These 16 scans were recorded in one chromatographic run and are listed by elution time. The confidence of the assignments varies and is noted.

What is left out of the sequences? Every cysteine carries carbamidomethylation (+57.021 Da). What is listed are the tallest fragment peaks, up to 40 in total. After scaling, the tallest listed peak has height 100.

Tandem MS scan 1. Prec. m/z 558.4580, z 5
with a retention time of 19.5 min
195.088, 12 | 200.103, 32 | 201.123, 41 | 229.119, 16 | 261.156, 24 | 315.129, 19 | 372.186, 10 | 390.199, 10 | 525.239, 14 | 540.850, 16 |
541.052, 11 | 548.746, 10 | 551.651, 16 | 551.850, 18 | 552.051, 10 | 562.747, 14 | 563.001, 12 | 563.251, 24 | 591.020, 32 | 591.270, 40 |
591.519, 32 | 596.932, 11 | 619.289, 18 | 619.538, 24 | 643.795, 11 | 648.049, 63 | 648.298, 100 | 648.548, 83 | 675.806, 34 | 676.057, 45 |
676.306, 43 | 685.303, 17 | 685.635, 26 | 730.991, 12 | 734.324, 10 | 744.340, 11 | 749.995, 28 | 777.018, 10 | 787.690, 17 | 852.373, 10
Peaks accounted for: 261.16 is y2, 390.20 is y3, 596.93 is y15 3+, 685.30 is y17 3+, 730.99 is y18 3+, 750.00 is y19 3+, 787.69 is y20 3+, 200.10 is b2, 315.13 is b3, 372.19 is y3-H2O, 685.64 is y17 3+ 13C
Peptide: AQDIIGHHQSEDRETSDRAHDENK
Conf.: 0.90
Alternatives: -

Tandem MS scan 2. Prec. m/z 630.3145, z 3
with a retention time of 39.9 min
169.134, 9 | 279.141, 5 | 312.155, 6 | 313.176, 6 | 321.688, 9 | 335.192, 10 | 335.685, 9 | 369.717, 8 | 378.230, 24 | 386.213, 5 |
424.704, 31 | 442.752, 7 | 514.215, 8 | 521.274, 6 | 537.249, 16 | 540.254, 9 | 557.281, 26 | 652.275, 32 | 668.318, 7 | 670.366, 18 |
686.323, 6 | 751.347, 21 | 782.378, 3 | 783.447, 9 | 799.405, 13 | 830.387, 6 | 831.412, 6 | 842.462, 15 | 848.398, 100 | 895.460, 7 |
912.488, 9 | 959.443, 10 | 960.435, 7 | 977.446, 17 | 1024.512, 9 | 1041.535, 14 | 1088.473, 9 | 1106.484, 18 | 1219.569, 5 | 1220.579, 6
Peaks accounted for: 335.19 is y3, 537.25 is y5, 652.28 is y6, 751.35 is y7, 848.40 is y8, 424.70 is y8 2+, 977.45 is y9, 1106.48 is y10, 1219.57 is y11, 557.28 is b4, 279.14 is b4 2+, 670.37 is b5, 335.69 is b5 2+, 783.45 is b6, 912.49 is b7, 1041.54 is b8, 521.27 is b8 2+, 830.39 is y8-H2O, 959.44 is y9-H2O, 1088.47 is y10-H2O, 540.25 is b4-NH3, 895.46 is b7-NH3, 1024.51 is b8-NH3, 312.16 is internal PVD, 514.22 is internal PVDSD, 1220.58 is y11 13C
Peptide: [Carbamyl]-RKNDILEEPVDSDSTK
Conf.: 0.99
Alternatives: -

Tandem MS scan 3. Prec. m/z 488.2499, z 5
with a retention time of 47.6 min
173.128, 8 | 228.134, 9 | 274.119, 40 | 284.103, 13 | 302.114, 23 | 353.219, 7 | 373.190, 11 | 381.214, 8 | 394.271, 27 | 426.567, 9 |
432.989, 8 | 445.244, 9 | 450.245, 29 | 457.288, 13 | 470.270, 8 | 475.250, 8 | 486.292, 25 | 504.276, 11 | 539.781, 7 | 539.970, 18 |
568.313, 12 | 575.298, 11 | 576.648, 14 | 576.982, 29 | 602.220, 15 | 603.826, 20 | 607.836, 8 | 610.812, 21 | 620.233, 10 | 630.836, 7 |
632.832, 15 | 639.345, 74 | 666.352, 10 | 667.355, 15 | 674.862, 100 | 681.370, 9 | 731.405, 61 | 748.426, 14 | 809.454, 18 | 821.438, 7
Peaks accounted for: 457.29 is y4, 504.28 is y8 2+, 568.31 is y9 2+, 603.83 is y10 2+, 639.35 is y11 2+, 426.57 is y11 3+, 674.86 is y12 2+, 450.25 is y12 3+, 731.41 is y13 2+, 809.45 is y15 2+, 539.97 is y15 3+, 302.11 is b2, 620.23 is b6, 630.84 is y11-NH3 2+, 666.35 is y12-NH3 2+, 284.10 is b2-H2O, 602.22 is b6-H2O, 274.12 is a2
Peptide: DWSSGSAQGVIAAAQHRQEGPRK picked at isotope +1
Conf.: 0.90
Alternatives: -

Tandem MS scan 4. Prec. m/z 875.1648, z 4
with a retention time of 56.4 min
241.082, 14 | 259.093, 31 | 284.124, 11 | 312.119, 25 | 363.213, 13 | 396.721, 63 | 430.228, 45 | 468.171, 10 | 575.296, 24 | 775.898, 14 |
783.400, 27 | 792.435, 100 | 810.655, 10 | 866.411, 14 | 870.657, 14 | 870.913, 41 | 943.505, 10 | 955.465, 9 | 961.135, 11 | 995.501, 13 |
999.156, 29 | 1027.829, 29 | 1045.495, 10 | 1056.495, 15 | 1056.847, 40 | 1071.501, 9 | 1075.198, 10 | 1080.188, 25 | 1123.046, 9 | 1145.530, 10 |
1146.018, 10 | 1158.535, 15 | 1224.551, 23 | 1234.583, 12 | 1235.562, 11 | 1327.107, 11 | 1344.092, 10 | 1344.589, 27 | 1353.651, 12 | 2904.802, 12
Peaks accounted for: 430.23 is y4, 792.44 is y7, 396.72 is y7 2+, 1158.54 is y21 2+, 1080.19 is y30 3+, 259.09 is b2, 241.08 is b2-H2O, 312.12 is b3-H2O, 1344.09 is b25-H2O 2+, 1344.59 is b25-NH3 2+, 870.66 is parent-NH3 4+, 284.12 is internal PDA, 363.21 is internal PHK, 575.30 is internal PHKPD, 870.91 is parent-NH3 4+ 13C
Peptide: EEASSLNSLHLFSSSSNSHNNFISDPHKPDAK picked at isotope +1
Conf.: 0.50
Alternatives: EEASSLN[Deamidated]SLHLFSSSSNSHNNFISDPHKPDAK (prob. 0.05); another sequence or form (prob. 0.45)
Deamidation and a 13C precursor both add about 1 Da.

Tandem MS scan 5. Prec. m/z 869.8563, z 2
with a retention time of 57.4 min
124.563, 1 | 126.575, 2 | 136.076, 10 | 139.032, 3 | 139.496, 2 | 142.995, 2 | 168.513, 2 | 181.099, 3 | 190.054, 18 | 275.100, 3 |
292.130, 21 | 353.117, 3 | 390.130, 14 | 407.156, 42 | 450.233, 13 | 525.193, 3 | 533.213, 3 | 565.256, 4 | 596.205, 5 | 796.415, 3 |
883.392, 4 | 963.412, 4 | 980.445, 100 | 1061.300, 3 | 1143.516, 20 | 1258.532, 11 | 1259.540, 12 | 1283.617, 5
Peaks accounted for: 450.23 is y4, 565.26 is y5, 883.39 is y8, 980.45 is y9, 1143.52 is y10, 1258.53 is y11, 190.05 is b1, 353.12 is b2, 596.21 is b4, 963.41 is y9-NH3, 292.13 is internal YQ, 407.16 is internal YQD, 136.08 is imm. Y, 1259.54 is y11 13C
Peptide: [Acetyl]-M[Oxidation]YQDYPGNFDTSSR
Conf.: 0.99
Alternatives: -

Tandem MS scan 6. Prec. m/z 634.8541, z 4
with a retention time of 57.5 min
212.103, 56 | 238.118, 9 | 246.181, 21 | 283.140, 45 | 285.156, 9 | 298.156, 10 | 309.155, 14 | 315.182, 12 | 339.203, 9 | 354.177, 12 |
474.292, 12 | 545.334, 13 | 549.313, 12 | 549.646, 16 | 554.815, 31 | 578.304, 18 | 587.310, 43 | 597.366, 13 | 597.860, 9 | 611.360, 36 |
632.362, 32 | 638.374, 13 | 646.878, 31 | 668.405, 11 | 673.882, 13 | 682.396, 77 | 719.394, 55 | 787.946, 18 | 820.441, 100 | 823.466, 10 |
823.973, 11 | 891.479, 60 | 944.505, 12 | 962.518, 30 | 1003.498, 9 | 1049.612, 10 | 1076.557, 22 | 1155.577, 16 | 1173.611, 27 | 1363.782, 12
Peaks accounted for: 246.18 is y2, 474.29 is y4, 545.33 is y5, 632.36 is y6, 719.39 is y7, 820.44 is y8, 891.48 is y9, 962.52 is y10, 1076.56 is y11, 1173.61 is y12, 587.31 is y12 2+, 315.18 is b2, 554.82 is b10 2+, 611.36 is b11 2+, 646.88 is b12 2+, 1363.78 is b13, 682.40 is b13 2+, 787.95 is b15 2+, 823.47 is b16 2+, 549.31 is b16 3+, 944.51 is y10-H2O, 578.30 is y12-H2O 2+, 298.16 is b2-NH3, 673.88 is b13-NH3 2+, 212.10 is internal PN, 283.14 is internal APN, 285.16 is internal QGV, 339.20 is internal PLQ, 354.18 is internal AAPN, 549.65 is b16 3+ 13C, 823.97 is b16 2+ 13C
Peptide: KWKPLQGVGNLAAPNAATSSAVEVK
Conf.: 0.99
Alternatives: -

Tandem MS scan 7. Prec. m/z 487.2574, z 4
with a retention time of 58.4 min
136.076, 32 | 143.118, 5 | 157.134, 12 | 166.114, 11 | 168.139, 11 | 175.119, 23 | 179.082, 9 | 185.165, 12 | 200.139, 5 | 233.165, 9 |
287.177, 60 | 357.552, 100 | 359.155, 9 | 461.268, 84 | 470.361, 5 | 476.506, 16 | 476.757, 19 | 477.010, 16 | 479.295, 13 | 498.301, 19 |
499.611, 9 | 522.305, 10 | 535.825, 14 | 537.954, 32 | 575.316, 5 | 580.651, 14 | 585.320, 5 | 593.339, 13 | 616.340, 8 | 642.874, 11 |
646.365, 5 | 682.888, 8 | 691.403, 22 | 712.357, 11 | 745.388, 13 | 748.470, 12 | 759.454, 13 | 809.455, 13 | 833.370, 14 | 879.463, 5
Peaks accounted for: 175.12 is y1, 166.11 is y2 2+, 287.18 is y4 2+, 535.83 is y8 2+, 357.55 is y8 3+, 593.34 is y9 2+, 642.87 is y10 2+, 691.40 is y11 2+, 461.27 is y11 3+, 499.61 is y12 3+, 537.95 is y13 3+, 580.65 is y14 3+, 682.89 is y11-NH3 2+, 179.08 is a1, 359.16 is internal KDD, 498.30 is internal DLRL, 136.08 is imm. Y
Peptide: [Carbamyl]-YKDDPVDLRLDIERR
Conf.: 0.99
Alternatives: -

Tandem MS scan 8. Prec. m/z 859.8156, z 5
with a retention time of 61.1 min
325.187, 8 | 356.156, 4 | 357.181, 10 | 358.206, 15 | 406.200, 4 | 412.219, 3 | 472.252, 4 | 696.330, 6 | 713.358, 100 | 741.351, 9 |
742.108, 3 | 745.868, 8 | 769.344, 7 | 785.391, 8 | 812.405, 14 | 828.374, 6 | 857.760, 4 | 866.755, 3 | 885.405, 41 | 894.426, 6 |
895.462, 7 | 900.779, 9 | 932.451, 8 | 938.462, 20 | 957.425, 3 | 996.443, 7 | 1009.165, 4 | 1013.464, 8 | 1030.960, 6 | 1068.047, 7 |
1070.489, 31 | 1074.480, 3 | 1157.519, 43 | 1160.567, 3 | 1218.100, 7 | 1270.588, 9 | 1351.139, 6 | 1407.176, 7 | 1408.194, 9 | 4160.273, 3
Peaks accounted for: 358.21 is y3, 472.25 is y4, 713.36 is y7, 357.18 is y7 2+, 828.37 is y8, 885.41 is y9, 1013.46 is y10, 1070.49 is y11, 1157.52 is y12, 1270.59 is y13, 741.35 is y15 2+, 406.20 is b3, 1218.10 is b20 2+, 812.41 is b20 3+, 866.76 is b21 3+, 1407.18 is b23 2+, 938.46 is b23 3+, 696.33 is y7-NH3, 996.44 is y10-NH3, 325.19 is internal PNL, 356.16 is internal PGSN, 412.22 is internal PNLS
Peptide: IEYAKPTRLNVFKNDQDTWDYTNPNLSGQGDPGSNPNK picked at isotope +1
Conf.: 0.90
Alternatives: -

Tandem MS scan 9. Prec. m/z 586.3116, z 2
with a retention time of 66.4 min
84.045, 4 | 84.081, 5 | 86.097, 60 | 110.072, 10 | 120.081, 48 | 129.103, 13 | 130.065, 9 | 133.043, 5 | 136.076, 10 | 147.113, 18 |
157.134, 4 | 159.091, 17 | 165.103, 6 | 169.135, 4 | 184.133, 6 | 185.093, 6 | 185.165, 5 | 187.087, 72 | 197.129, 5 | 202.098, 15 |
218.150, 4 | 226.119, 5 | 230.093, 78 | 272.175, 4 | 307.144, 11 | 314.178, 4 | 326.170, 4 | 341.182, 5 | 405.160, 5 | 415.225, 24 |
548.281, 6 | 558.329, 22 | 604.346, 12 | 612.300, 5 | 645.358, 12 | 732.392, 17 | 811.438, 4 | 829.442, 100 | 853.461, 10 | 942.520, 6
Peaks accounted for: 147.11 is y1, 218.15 is y2, 558.33 is y6, 645.36 is y7, 732.39 is y8, 829.44 is y9, 415.23 is y9 2+, 942.52 is y10, 230.09 is b1, 129.10 is y1-H2O, 314.18 is y7-H2O 2+, 811.44 is y9-H2O, 202.10 is a1, 185.09 is internal PS, 341.18 is internal PSGV, 84.08 is imm. K-NH3, 86.10 is imm. L/I, 159.09 is imm. W
Peptide: [Carbamyl]-WLPSSPSGVAK
Conf.: 0.99
Alternatives: -

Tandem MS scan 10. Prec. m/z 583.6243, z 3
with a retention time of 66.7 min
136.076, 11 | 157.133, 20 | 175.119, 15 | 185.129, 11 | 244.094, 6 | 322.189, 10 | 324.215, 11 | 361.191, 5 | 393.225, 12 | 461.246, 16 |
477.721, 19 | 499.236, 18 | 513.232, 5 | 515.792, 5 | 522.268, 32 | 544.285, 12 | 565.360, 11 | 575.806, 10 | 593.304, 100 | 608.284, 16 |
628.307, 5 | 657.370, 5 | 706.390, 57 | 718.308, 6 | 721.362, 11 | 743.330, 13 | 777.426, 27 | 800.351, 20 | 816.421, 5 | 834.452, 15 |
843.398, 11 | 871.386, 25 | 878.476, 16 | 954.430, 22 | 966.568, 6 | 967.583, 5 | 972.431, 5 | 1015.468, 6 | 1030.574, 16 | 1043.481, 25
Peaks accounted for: 175.12 is y1, 322.19 is y2, 393.23 is y3, 522.27 is y4, 593.30 is y5, 706.39 is y6, 777.43 is y7, 878.48 is y8, 628.31 is b5, 743.33 is b6, 800.35 is b7, 871.39 is b8, 972.43 is b9, 1043.48 is b10, 954.43 is b9-H2O, 477.72 is b9-H2O 2+, 513.23 is b10-H2O 2+, 843.40 is a8, 157.13 is internal AL-CO, 185.13 is internal AL, 244.09 is internal EN
Peptide: N[Deamidated]RLENDGATALAEAFR
Conf.: 0.70
Alternatives: NRLEN[Deamidated]DGATALAEAFR (prob. 0.30)
Same sequence; the site is what is uncertain.

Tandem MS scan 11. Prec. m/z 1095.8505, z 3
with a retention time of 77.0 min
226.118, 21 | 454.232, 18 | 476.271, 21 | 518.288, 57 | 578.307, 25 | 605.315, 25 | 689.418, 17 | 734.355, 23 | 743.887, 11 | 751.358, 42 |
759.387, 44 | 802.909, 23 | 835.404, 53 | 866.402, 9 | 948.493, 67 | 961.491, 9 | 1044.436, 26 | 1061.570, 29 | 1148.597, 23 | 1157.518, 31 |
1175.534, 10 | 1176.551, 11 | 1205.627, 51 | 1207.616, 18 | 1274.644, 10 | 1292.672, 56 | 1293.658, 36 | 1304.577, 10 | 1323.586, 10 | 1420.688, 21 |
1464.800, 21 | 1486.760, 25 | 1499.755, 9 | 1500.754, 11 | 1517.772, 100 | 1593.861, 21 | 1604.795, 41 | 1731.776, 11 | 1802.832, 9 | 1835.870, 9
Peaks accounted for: 476.27 is y4, 605.32 is y5, 734.36 is y6, 835.40 is y7, 948.49 is y8, 1061.57 is y9, 1148.60 is y10, 1205.63 is y11, 1292.67 is y12, 1517.77 is y14, 759.39 is y14 2+, 1604.80 is y15, 802.91 is y15 2+, 1175.53 is b12, 1274.64 is y12-H2O, 1499.76 is y14-H2O, 1500.75 is y14-NH3, 454.23 is b5-H2O, 1044.44 is b11-H2O, 1157.52 is b12-H2O, 1304.58 is b13-H2O, 226.12 is internal PQ
Peptide: ELAGTMDGEGTLFQTESPQSGSILTEETEVK picked at isotope +1
Conf.: 0.85
Alternatives: another sequence or form (prob. 0.15)

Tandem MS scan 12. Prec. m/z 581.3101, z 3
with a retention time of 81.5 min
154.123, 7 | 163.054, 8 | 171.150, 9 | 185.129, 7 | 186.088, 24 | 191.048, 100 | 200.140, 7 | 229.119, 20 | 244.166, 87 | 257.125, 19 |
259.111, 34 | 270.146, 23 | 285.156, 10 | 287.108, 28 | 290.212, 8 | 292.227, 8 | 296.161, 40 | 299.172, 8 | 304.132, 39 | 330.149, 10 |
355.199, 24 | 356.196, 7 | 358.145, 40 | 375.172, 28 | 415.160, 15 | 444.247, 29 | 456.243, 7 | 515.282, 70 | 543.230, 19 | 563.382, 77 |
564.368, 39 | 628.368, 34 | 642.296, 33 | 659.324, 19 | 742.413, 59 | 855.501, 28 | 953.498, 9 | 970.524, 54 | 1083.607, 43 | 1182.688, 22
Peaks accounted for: 244.17 is y2, 444.25 is y4, 515.28 is y5, 628.37 is y6, 742.41 is y7, 855.50 is y8, 970.52 is y9, 1083.61 is y10, 1182.69 is y11, 191.05 is b1, 304.13 is b2, 375.17 is b3, 659.32 is b6, 355.20 is y3-H2O, 953.50 is y9-NH3, 543.23 is b5-NH3, 642.30 is b6-NH3, 163.05 is a1, 185.13 is internal IA, 186.09 is internal GQ, 229.12 is internal LD, 257.13 is internal AGQ, 285.16 is internal GQV, 299.17 is internal NLA, 356.20 is internal AGQV
Peptide: [Carbamyl]-M[Oxidation]IAGQVLDINLAAEPK
Conf.: 0.99
Alternatives: -

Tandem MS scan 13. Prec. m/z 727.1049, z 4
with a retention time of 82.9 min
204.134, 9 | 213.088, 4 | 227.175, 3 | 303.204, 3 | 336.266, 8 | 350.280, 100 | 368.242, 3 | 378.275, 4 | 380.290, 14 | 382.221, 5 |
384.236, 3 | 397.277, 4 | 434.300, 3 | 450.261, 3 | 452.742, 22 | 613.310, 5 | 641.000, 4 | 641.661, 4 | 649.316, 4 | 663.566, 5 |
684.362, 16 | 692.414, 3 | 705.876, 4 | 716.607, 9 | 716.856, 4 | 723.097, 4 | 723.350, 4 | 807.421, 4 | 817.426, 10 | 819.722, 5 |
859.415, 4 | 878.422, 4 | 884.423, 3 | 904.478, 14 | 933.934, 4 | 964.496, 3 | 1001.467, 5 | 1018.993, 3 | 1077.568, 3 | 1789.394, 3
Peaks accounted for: 204.13 is y2, 303.20 is y3, 807.42 is y7, 904.48 is y8, 452.74 is y8 2+, 817.43 is y14 2+, 641.00 is y17 3+, 613.31 is b5, 859.42 is b16 2+, 1001.47 is b18 2+, 723.35 is b7-H2O
Peptide: [Carbamyl]-VIGHYAGEDATDAFRAFHPDLEFVGK
Conf.: 0.90
Alternatives: -

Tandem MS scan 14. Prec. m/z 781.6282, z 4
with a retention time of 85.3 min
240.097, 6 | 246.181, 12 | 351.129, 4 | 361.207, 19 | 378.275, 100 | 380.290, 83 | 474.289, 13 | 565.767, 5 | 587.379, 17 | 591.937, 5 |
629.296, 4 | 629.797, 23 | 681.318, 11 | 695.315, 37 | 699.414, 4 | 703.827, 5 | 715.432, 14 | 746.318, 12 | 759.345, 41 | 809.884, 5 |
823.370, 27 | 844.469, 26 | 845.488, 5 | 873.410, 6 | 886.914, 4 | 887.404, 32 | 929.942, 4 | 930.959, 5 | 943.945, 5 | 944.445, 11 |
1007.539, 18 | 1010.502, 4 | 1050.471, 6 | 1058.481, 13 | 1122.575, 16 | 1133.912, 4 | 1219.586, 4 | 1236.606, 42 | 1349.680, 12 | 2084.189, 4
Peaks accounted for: 246.18 is y2, 361.21 is y3, 474.29 is y4, 587.38 is y5, 715.43 is y6, 844.47 is y7, 1007.54 is y8, 1122.58 is y9, 1236.61 is y10, 1349.68 is y11, 746.32 is b6, 565.77 is b9 2+, 629.80 is b10 2+, 695.32 is b11 2+, 759.35 is b12 2+, 823.37 is b13 2+, 887.40 is b14 2+, 591.94 is b14 3+, 943.95 is b15 2+, 1058.48 is b17 2+, 1219.59 is y10-NH3, 944.45 is b15 2+ 13C
Peptide: EREMAEIRDQMQQQLNDYEQLLDVK picked at isotope +1
Conf.: 0.90
Alternatives: -

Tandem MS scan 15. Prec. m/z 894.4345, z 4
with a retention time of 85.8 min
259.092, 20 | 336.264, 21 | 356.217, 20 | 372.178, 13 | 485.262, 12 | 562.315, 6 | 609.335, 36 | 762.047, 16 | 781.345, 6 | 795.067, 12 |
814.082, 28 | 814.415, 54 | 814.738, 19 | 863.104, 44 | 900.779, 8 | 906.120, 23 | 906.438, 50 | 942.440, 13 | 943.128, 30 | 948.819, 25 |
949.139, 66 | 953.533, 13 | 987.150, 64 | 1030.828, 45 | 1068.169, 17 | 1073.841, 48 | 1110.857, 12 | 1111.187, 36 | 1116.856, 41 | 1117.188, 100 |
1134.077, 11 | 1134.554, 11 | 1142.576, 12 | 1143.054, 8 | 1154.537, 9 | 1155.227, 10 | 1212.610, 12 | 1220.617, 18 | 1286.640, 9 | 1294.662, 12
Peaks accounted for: 609.34 is y5, 942.44 is y15 2+, 1142.58 is y19 2+, 762.05 is y19 3+, 795.07 is y20 3+, 1220.62 is y21 2+, 814.08 is y21 3+, 863.10 is y22 3+, 906.12 is y23 3+, 948.82 is y24 3+, 987.15 is y25 3+, 1030.83 is y26 3+, 1073.84 is y27 3+, 1116.86 is y28 3+, 1154.54 is y29 3+, 356.22 is b3, 485.26 is b4, 1134.08 is y19-NH3 2+, 259.09 is internal EE, 372.18 is internal LEE, 814.42 is y21 3+ 13C, 1117.19 is y28 3+ 13C
Peptide: LLEEMDQEFGVSTLVEEEFGQRRQDLYSAR
Conf.: 0.90
Alternatives: -

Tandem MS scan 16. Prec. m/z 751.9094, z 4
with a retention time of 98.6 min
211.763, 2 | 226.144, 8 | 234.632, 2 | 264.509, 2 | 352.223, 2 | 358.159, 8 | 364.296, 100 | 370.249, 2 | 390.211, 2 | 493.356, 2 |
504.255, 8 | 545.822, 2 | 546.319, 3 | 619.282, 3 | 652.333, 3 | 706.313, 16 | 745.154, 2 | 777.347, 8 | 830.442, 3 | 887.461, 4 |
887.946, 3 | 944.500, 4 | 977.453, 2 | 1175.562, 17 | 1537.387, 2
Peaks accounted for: 390.21 is y3, 504.26 is y4, 619.28 is y5, 706.31 is y6, 777.35 is y7, 977.45 is y9, 1175.56 is y11, 652.33 is y12 2+, 887.46 is y16 2+, 370.25 is b3, 358.16 is internal LDE
Peptide: LQKLPFYDLLDELIKPTSLASDNSQR
Conf.: 0.90
Alternatives: -

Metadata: Sample organism: Homo sapiens. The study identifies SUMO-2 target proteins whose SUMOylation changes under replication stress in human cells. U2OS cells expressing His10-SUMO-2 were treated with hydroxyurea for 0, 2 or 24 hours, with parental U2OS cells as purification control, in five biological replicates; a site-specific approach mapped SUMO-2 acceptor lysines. Conditions of this sample: strain: U2OS; treatment: hydroxyurea; time: 2 h; extract: His10-SUMO-2 conjugate purification (denaturing). Proteolysis: trypsin. Spectra were acquired by HCD fragmentation.